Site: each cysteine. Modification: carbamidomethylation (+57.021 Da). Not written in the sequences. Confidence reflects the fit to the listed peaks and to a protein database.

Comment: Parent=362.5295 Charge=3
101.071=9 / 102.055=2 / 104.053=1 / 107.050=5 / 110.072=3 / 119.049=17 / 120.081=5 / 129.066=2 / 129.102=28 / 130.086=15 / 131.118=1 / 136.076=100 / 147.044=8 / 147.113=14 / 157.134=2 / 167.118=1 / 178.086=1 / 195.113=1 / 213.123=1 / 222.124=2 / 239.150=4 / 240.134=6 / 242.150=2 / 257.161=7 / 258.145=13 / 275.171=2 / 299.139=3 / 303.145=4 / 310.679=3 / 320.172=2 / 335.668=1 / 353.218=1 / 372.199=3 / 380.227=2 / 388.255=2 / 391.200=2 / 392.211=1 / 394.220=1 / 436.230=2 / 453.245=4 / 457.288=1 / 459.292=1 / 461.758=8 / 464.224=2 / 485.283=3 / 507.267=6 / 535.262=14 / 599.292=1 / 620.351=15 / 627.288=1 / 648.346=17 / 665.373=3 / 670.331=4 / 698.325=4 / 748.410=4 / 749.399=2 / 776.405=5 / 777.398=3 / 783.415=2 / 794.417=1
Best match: YYRGSALQK (confidence 99%)
Chemical formula: C49H76N14O14; Calculated monoisotopic mass: 1084.5665 Da; Mass error: +0.1 ppm; Matched intensity: 59%; Backbone bonds with an ion: 6 of 8; Protein: RNA-binding protein 25 (Rbm25, B2RY56); Residues: 507-515; Residues whose order the peaks leave open: R3-S5
Peak assignments:
- imm. Y, 136.08
- y1-H2O, 129.10
- y1-NH3, 130.09
- y1, 147.11
- y2-NH3, 258.15
- imm. Q, 101.07
- y8++, 461.76
- y2-H2O, 257.16
- a6, 670.33
- b6, 698.33
- y8-NH3++, 453.25
- a2, 299.14
- int RGSA, 372.20
- y2, 275.17
- int YR, 320.17
- int YRGS, 464.22
- y3, 388.26
- int LQ, 242.15
- y7++, 380.23
- a5, 599.29
- y4, 459.29
- b5, 627.29

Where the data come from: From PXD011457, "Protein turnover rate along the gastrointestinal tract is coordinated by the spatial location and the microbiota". The biological material was derived from Mus musculus. Conditions of this sample: fraction: SAX fraction pH 11. Enzyme used for proteolysis: trypsin. The fragmentation method was HCD.